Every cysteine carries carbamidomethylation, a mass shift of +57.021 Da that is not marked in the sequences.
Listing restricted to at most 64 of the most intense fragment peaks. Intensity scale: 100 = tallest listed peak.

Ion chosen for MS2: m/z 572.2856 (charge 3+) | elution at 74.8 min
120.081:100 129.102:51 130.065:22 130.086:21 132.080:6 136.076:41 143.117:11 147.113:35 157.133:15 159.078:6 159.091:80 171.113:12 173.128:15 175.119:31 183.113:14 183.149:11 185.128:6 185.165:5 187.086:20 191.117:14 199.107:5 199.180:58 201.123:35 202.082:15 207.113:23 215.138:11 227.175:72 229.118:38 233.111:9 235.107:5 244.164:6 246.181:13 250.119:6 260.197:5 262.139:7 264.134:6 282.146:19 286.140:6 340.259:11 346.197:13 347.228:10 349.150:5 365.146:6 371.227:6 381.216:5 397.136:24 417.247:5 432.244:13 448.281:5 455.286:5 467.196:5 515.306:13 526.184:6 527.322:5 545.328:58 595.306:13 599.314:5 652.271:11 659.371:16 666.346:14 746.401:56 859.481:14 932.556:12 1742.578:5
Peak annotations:
y1 +K	147.11
y2 +V	246.18
y3 +T	347.23
y5 +PT	545.33
y6 +N	659.37
y7 +S	746.40
y8 +L	859.48
b2 +FS	235.11
b3 +N	349.15
y1-H2O	129.10
y1-NH3	130.09
y5-H2O	527.32
b6-H2O	652.27
a2	207.11
internal-SA	159.08
internal-PT-CO	171.11
internal-LS-CO	173.13
internal-LS-H2O	183.11
internal-PT	199.11
internal-LS	201.12
internal-SN	202.08
internal-SNY	365.15
immonium F	120.08
immonium Y	136.08
immonium W	159.09
Sequence: FSNYSAWLSNPTTVK - almost certain, 99%
PTMs: none | Formula: C79H115N19O24 | Theoretical neutral mass: 1713.8362 Da | Mass error: -0.7 ppm | Intensity explained: 55% | Protein: Photosystem I P700 chlorophyll a apoprotein A1 (psaA, G9FI90) | Location: 98-112 | Species: Phaeocystis antarctica | Observed mass: 1713.835 Da

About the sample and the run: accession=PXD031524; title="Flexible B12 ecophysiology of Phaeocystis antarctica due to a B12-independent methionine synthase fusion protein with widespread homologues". Origin (species): Phaeocystis antarctica. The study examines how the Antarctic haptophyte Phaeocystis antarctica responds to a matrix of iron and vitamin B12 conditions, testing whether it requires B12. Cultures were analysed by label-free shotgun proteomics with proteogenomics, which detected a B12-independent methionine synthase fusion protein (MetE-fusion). Proteins were subjected to digestion with trypsin. Instrument of acquisition: Q Exactive.